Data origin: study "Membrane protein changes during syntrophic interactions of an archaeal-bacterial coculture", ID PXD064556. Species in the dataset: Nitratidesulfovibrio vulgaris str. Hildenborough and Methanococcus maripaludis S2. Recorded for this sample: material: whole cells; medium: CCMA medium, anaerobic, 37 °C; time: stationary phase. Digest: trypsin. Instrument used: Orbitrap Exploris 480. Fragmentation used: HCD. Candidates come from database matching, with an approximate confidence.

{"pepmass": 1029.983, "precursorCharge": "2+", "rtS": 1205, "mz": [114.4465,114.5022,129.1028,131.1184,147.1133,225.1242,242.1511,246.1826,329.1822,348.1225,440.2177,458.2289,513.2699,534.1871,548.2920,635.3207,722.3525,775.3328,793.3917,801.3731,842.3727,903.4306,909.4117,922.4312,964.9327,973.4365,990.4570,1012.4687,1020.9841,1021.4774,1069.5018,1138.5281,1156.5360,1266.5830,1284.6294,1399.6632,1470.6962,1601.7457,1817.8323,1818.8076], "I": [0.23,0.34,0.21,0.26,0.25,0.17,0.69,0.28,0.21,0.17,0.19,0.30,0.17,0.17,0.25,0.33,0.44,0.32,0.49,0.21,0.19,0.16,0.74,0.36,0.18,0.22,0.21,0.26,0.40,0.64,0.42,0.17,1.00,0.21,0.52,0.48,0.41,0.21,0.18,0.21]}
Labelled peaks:
- 147.11: y1+ +K
- 246.18: y2+ +V
- 548.29: y6+
- 635.32: y7+ +S
- 722.35: y8+ +S
- 793.39: y9+ +A
- 922.43: y10+ +E
- 1069.50: y11+ +F
- 1156.54: y12+ +S
- 1284.63: y13+ +K
- 1399.66: y14+ +D
- 1470.70: y15+ +A
- 1601.75: y16+ +M
- 801.37: y16++
- 1817.83: y18+ +SE
- 909.41: y18++
- 973.44: y19++ +Q
- 242.15: b2+ +LQ
- 329.18: b3+ +S
- 458.23: b4+ +E
- 775.33: b7+ +MAD
- 903.43: b8+ +K
- 990.46: b9+ +S
- 1266.58: b11+ +FE
- 129.10: y1-H2O+
- 1138.53: y12-H2O+
- 964.93: y19-NH3++
- 225.12: b2-NH3+
- 440.22: b4-H2O+
- 1020.98: precursor-H2O++
- 1021.48: precursor-NH3++
- 348.12: internal-SEM
Sequence: LQSEMADKSFEASSGGGMVK (0.99)
PTMs: none; Molecular formula: C85H139N23O32S2; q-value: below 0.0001; Organism: Nitratidesulfovibrio vulgaris; Observed mass: 2057.951 Da